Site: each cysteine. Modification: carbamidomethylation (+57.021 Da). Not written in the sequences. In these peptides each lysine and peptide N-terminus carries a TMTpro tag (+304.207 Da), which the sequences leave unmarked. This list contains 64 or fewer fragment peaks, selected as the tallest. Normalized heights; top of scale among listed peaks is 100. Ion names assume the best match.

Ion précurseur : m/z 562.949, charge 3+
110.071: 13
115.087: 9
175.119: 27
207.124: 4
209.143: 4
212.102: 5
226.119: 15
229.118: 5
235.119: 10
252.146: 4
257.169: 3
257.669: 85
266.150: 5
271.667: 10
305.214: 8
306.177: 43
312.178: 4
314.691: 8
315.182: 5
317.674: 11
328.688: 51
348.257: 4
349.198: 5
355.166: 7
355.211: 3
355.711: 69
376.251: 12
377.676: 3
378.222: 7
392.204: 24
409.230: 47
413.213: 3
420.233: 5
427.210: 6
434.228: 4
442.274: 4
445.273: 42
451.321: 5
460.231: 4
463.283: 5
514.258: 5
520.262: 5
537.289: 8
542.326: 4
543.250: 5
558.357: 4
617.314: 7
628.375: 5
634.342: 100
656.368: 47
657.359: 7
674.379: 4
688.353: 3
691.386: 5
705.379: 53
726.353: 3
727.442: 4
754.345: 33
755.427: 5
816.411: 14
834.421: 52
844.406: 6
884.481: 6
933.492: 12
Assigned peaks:
175.119	y1
312.178	y2
409.230	y3
537.289	y4
634.342	y5
317.674	y5(2+)
705.379	y6
834.421	y7
933.492	y8
376.251	b1
543.250	b2
754.345	b4
392.204	y3-17
520.262	y4-17
617.314	y5-17
688.353	y6-17
816.411	y7-18
445.273	b2-98
542.326	b3-98
656.368	b4-98
884.481	b6-98
348.257	a1
726.353	a4
207.124	int. PH-28
212.102	int. PN
226.119	int. PQ
229.118	int. VE
235.119	int. PH
460.231	int. PQPH
110.071	imm(H)
305.214	whole tag
Peptide: AS(+79.97)PNVEAPQPHR
Est. probability: 99%
Runners-up: none found
Mods: phosphorylation on S2
Elemental formula: C63[13C]7H113N20[15N]2O24P
Calculated mass: 1685.8211 Da
Bond coverage: 10 of 11
From protein: Lipopolysaccharide-responsive and beige-like anchor protein (LRBA, P50851)
Position in protein: 1260-1271
Residues whose order the peaks leave open: P3-N4

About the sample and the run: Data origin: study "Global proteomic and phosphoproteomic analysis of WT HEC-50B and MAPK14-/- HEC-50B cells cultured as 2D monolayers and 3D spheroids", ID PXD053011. Sample origin: Homo sapiens. Conditions of this sample: strain: HEC-50B; material: cells; time: 12 days culture; extract: phosphopeptides (Fe-NTA enrichment); mixed conditions: wild type and MAPK14 knockout, 2D monolayer and 3D spheroid; fraction: 4. Digestion enzyme: trypsin. Instrument: Orbitrap Exploris 480; fragmentation: HCD.